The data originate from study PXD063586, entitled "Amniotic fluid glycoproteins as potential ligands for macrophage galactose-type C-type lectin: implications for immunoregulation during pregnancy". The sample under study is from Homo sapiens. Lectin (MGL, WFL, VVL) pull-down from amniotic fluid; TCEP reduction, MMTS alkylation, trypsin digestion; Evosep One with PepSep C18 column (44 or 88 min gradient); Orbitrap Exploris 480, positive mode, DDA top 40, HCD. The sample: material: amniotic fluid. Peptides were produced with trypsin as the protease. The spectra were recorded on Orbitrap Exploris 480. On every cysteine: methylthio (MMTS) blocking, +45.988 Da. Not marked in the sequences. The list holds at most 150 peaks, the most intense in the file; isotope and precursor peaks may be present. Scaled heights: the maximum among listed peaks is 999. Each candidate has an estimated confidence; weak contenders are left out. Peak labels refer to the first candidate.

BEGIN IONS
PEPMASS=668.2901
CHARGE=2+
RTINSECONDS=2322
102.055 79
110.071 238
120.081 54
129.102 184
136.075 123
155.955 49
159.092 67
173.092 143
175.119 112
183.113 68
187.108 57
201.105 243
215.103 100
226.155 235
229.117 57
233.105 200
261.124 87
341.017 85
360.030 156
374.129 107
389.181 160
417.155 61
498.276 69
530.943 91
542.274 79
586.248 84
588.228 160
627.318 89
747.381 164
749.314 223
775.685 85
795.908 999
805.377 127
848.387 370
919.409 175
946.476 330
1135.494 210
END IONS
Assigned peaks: y1 = 175.119 | y4 = 586.248 | y5 = 749.314 | y6 = 848.387 | y7 = 919.409 | y9 = 1135.494 | b4 = 417.155 | a2 = 173.092 | Imm-E = 102.055 | Imm-Y = 136.075
Hits:
#1 AEDTAVYYCVR (very strong, 99%)
Formula: C57H86N14O19S2
Calculated mass: 1334.5635 Da
Error: +1.6 ppm
Bond coverage: 6 of 10
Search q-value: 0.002
Protein: Probable non-functional immunoglobulin heavy variable 3-35 (IGHV3-35, A0A0C4DH35)